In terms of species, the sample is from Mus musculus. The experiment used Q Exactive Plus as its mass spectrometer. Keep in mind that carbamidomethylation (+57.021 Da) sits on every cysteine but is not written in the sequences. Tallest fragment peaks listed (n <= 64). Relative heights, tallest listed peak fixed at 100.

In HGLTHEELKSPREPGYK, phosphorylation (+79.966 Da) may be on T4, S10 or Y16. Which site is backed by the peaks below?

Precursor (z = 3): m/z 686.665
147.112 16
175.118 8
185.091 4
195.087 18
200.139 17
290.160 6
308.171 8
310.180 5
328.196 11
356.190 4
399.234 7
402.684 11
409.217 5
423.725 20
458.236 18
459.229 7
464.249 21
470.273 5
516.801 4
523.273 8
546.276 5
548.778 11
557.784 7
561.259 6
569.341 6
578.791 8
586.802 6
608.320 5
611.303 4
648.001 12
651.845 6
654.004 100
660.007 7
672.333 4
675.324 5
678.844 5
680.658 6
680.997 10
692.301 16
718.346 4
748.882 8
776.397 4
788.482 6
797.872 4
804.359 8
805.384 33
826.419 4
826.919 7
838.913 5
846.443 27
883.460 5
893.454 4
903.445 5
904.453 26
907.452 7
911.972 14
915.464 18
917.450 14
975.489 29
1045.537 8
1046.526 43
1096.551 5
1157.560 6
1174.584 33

S10 is the modified position, so the peptide reads HGLTHEELKS[Phospho]PREPGYK. There is a fit between b7(2+) at 402.684, b9(2+) at 523.273 and b8 at 917.450 and S10, and none between b7(2+) at 402.684, b9(2+) at 523.273 and b8 at 917.450 and T4. For y7(2+) at 423.725, y4 at 464.249 and y7 at 846.443, S10 gives a match and placement on Y16 gives none.

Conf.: 0.99
Labelled peaks:
147.112	y1
195.087	b2
290.160	b3-18
308.171	b3
402.684	b7(2+)
409.217	b4
423.725	y7(2+)
458.236	y8-98(2+)
459.229	b8(2+)
464.249	y4
523.273	b9(2+)
546.276	b5
557.784	b10-98(2+)
654.004	p-98(3+)
675.324	b6
680.658	p-18(3+)
680.997	p-18(3+) 13C
748.882	b13-98(2+)
776.397	y13-98(2+)
797.872	b13(2+)
804.359	b7
826.919	y14-98(2+)
846.443	y7
883.460	y15-98(2+)
907.452	b16-98(2+)
911.972	y16-98(2+)
915.464	y8-98
917.450	b8
1045.537	b9